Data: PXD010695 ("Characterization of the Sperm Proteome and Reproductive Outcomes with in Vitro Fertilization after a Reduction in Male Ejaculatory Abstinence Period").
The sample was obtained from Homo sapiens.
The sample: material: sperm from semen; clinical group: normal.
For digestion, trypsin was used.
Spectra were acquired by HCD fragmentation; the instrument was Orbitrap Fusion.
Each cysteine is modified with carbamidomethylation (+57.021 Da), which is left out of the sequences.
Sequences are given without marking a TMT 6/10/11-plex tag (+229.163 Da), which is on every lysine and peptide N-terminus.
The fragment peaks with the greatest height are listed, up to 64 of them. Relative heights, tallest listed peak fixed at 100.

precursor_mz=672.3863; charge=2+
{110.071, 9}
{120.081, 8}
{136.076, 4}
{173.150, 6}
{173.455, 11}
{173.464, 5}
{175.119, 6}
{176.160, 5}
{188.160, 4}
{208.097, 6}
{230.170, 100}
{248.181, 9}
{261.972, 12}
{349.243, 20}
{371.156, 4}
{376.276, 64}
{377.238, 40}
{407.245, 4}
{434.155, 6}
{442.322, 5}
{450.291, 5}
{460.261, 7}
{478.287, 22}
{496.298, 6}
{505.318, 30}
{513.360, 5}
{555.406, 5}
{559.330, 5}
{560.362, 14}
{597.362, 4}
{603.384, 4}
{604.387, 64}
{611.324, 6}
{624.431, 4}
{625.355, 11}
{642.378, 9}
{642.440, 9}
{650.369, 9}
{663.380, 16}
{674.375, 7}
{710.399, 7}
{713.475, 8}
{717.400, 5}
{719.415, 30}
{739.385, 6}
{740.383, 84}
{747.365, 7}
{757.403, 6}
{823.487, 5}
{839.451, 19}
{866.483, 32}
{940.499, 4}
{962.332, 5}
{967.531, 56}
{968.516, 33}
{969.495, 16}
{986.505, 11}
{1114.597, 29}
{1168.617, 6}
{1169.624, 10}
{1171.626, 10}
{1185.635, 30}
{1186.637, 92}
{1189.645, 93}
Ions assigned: y1 +K 376.28, y2 +E 505.32, y3 +V 604.39, y4 +D 719.42, y5 +F 866.48, y6 +T 967.53, b1 +F 377.24, b2 +T 478.29, b3 +F 625.36, b4 +D 740.38, b5 +V 839.45, a1 349.24, a2 450.29, a3 597.36, parent-H2O 2+ 663.38, imm. F 120.08, cleaved tag 230.17
Assignment: FTFDVEK
Confidence: secure
Modified residues: only the fixed ones
Backbone bonds with an ion: 6 of 6
Protein: Sperm-associated antigen 4 protein (SPAG4, Q9NPE6)
Protein positions: 374-380
Residues the ladder does not order: none